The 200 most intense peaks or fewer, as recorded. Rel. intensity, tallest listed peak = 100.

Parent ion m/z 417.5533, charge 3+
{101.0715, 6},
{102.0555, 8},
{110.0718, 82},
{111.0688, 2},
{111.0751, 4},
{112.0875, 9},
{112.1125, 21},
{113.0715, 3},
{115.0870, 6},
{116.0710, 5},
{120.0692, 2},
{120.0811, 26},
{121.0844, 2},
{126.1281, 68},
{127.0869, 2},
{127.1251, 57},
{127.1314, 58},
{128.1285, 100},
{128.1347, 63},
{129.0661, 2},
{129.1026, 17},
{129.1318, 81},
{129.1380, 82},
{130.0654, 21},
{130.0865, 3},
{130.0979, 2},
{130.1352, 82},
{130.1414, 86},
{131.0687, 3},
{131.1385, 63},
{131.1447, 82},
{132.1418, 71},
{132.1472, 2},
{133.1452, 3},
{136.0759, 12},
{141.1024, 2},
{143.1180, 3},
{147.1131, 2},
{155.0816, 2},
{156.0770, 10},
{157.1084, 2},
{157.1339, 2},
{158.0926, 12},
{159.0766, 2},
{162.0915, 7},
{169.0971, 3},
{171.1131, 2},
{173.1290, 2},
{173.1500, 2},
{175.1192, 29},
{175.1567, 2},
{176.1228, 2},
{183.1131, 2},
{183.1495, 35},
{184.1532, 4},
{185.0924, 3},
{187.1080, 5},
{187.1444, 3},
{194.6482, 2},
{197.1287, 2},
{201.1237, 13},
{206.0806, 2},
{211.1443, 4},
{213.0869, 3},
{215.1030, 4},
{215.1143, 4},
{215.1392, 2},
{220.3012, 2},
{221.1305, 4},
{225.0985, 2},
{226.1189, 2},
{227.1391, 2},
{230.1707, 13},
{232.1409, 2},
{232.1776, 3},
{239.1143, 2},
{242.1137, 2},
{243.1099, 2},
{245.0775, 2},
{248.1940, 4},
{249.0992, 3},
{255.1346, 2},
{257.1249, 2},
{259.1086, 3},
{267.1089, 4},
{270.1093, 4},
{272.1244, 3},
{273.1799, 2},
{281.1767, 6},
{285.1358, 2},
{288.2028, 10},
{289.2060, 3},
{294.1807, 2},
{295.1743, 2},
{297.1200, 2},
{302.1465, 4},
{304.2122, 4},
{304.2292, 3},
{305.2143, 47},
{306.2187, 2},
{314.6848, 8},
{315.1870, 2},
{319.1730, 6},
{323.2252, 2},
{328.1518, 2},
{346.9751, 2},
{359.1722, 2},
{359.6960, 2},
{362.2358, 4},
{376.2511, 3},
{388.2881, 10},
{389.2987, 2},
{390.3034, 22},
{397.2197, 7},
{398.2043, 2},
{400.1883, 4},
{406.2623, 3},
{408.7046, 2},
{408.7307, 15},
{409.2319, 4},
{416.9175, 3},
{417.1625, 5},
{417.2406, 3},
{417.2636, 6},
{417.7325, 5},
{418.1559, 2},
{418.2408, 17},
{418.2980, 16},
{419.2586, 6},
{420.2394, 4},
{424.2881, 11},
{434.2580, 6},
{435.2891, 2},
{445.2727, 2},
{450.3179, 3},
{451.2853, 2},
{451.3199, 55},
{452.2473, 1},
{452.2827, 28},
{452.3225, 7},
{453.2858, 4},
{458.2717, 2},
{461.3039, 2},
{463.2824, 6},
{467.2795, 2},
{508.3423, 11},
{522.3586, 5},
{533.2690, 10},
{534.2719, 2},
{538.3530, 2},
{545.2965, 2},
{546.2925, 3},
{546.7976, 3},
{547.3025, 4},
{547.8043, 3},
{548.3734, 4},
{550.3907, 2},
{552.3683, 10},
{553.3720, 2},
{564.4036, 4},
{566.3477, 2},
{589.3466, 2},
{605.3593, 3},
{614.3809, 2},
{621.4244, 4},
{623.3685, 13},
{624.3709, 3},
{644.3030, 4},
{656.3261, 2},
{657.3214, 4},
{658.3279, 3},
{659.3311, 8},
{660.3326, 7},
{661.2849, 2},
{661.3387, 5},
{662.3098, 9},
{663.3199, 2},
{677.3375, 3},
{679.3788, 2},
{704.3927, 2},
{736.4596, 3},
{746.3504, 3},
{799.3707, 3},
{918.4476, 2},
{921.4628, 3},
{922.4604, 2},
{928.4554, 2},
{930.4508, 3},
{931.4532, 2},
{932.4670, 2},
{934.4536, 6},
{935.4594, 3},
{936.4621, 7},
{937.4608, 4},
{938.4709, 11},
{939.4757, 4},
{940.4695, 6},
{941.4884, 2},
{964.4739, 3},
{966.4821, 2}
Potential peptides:
#1 [+304.2071]-FHEDVSGR	confident
Theoretical neutral mass: 1249.6376 Da | Bonds covered: 6 of 7 | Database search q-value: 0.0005 | Observed mass: 1249.638 Da
Assigned peaks: 175.12 [y1]; 232.14 [y2]; 319.17 [y3]; 533.27 [y5]; 662.31 [y6]; 799.37 [y7]; 400.19 [y7^2]; 452.28 [b1]; 589.35 [b2]; 295.17 [b2^2]; 359.70 [b3^2]; 157.11 [y1-18]; 158.09 [y1-17]; 215.11 [y2-17]; 302.15 [y3-17]; 644.30 [y6-18]; 424.29 [a1]; 102.06 [imm. E]; 110.07 [imm. H]; 112.09 [imm. R-17]; 120.08 [imm. F]; 305.21 [cleaved tag]; 126.13 [tag reporter]; 127.13 [tag reporter]; 127.13 [tag reporter]; 128.13 [tag reporter]; 128.13 [tag reporter]; 129.13 [tag reporter]; 129.14 [tag reporter]; 130.14 [tag reporter]; 130.14 [tag reporter]; 131.14 [tag reporter]; 131.14 [tag reporter]; 132.14 [tag reporter]; 132.15 [tag reporter]; 133.15 [tag reporter]; 111.08 [imm. H isotope]; 121.08 [imm. F isotope]; 176.12 [y1 isotope]; 306.22 [cleaved tag isotope]; 453.29 [b1 isotope]; 534.27 [y5 isotope]

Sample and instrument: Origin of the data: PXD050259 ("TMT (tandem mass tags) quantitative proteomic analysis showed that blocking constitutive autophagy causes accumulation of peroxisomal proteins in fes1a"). Taxonomy: Arabidopsis thaliana. The sample: material: seedlings; medium: MS solid medium. Protein digestion was performed with trypsin. Acquisition details: instrument Q Exactive HF, fragmentation HCD.